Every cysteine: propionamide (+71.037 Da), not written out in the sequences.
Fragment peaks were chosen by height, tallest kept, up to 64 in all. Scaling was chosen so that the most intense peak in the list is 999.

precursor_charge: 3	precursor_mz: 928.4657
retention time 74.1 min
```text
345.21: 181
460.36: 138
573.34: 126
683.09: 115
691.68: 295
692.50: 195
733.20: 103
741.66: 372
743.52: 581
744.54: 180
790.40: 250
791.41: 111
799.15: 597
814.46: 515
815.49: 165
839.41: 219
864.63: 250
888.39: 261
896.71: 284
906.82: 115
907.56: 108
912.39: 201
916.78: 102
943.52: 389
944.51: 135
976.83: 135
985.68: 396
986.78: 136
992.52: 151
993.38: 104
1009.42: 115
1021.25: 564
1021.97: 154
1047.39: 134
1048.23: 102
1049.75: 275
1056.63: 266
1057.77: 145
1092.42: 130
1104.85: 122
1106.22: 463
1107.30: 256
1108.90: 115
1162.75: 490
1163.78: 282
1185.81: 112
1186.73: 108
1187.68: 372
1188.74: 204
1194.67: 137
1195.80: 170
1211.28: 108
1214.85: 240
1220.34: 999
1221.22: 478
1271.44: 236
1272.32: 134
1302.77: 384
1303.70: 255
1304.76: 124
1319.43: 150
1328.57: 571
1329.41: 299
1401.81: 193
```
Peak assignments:
345.21,y(3)+
460.36,y(4)+
573.34,y(5)+
683.09,b(12)-H2O++
741.66,b(13)++
743.52,y(7)+
744.54,y(7)+ iso1
790.40,b(7)+
791.41,b(7)+ iso1
799.15,b(14)++
814.46,y(8)+
815.49,y(8)+ iso1
864.63,b(15)++
896.71,y(16)++
943.52,y(9)+
944.51,y(9)+ iso1
985.68,b(17)++
992.52,b(9)+
993.38,b(9)+ iso1
1021.25,b(18)++
1047.39,y(19)++
1049.75,b(19)++
1056.63,y(10)+
1057.77,y(10)+ iso1
1104.85,y(20)++
1106.22,b(20)++
1162.75,b(21)++
1187.68,y(11)+
1188.74,y(11)+ iso1
1211.28,b(22)-H2O++
1214.85,y(22)++
1220.34,b(22)++
1271.44,y(23)++
1302.77,y(12)+
1303.70,y(12)+ iso1
1319.43,b(24)++ or y(24)-H2O++
1328.57,y(24)++
1401.81,y(13)+
Proposed peptide: KNIGYDVSDDKFVDMLEAGIIDPTK - 99%
Theoretical neutral mass: 2782.3735 Da
Share of listed intensity explained: 71%
Bond coverage: 18 of 24
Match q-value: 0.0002
Measured neutral mass: 2782.375 Da

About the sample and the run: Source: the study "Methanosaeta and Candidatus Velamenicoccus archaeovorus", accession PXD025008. Sample conditions: run type: fraction series; organism: Methanosaeta and Candidatus Velamenicoccus archaeovorus (enrichment culture); material: cells; medium: methanogenic medium with limonene as carbon source; extract: 10 000 S pellet (10kS cells); fraction: gel slice 04. The sample was digested using trypsin. The instrument was LTQ Orbitrap Velos, and the fragmentation method was CID. Expect fragment mass errors of up to 0.5 m/z.